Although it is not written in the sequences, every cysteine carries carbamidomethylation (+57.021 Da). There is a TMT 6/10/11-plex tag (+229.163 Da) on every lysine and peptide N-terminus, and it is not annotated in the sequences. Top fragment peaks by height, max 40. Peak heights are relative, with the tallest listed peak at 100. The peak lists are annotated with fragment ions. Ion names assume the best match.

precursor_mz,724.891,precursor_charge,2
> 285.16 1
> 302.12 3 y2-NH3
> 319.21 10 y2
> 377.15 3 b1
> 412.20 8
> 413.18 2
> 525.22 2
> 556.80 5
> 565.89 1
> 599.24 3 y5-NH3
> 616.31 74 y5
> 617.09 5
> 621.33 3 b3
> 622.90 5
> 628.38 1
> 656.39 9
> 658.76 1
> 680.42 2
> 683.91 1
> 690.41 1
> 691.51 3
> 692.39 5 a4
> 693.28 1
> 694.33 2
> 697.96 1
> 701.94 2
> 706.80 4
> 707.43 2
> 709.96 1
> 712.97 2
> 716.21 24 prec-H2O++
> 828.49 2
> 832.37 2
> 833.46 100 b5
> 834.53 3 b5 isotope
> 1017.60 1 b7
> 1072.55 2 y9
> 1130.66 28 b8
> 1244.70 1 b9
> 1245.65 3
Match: M[+15.9949]PFVIPSINW (prob. 0.99)
Calculated monoisotopic mass: 1447.7736 Da | Cleavages seen: 6 of 9 | Protein match: Bile acid-CoA:amino acid N-acyltransferase (Baat, Q63276) | Species: Rattus norvegicus | Observed mass: 1447.767 Da | Cleavage: one end was not made by the enzyme

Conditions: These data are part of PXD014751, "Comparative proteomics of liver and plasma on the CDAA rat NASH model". Sample organism: Rattus norvegicus. Recorded for this sample: strain: Han Wistar (RjHan:WI); time: 12 weeks on diet; diet: CDAA and CSAA animals mixed in one TMT plex. enzyme=trypsin. Acquired on Orbitrap Fusion Lumos with CID. The fragment scans are low resolution (about ±0.5 m/z).